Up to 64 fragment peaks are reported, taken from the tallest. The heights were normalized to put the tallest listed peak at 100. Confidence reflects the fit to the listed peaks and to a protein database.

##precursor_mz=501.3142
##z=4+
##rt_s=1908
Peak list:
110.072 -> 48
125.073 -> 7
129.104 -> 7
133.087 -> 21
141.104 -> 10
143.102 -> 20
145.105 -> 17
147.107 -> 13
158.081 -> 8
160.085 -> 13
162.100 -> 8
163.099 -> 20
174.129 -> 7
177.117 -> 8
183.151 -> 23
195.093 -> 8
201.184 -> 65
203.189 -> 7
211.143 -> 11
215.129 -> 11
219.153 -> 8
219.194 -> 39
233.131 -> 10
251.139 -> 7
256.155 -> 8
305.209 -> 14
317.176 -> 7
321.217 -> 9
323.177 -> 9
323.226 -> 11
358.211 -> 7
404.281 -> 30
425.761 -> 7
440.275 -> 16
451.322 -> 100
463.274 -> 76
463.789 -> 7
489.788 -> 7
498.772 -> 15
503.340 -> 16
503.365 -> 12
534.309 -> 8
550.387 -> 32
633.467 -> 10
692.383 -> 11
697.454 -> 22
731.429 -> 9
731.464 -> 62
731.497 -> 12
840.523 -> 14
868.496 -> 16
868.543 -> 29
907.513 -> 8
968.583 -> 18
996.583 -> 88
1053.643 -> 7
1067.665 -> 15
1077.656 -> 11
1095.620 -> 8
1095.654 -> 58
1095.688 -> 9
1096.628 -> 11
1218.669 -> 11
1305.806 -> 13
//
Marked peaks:
m/z 110.07: imm(H)
m/z 183.15: internal-PI-CO
m/z 211.14: internal-PI
m/z 358.21: internal-PIF
m/z 404.28: b1
m/z 425.76: b5-H2O^2
m/z 451.32: y1
m/z 463.27: b6^2
m/z 489.79: b7-H2O^2
m/z 503.34: b2
m/z 550.39: y2
m/z 697.45: y3
m/z 731.46: b4
m/z 907.51: b6-H2O
m/z 968.58: a7
m/z 996.58: b7
m/z 1077.66: b8-H2O
m/z 1095.65: b8
m/z 1305.81: b10
Hits:
  (+304.21)-VVIDHGAVPIFVK(+304.21), secure
Calculated monoisotopic mass: 2001.2236 Da
Error: +2.0 ppm
Intensity explained: 52%
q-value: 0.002
Protein match: Importin subunit alpha-1a (Os01g0253300, Q71VM4)
Protein positions: 153-165
Species: Oryza sativa
Neutral mass: 2001.228 Da
Residues whose order the peaks leave open: I3-D4, H5-G6, P9-I10

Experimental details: The material is from Oryza sativa. Proteins were proteolysed with trypsin.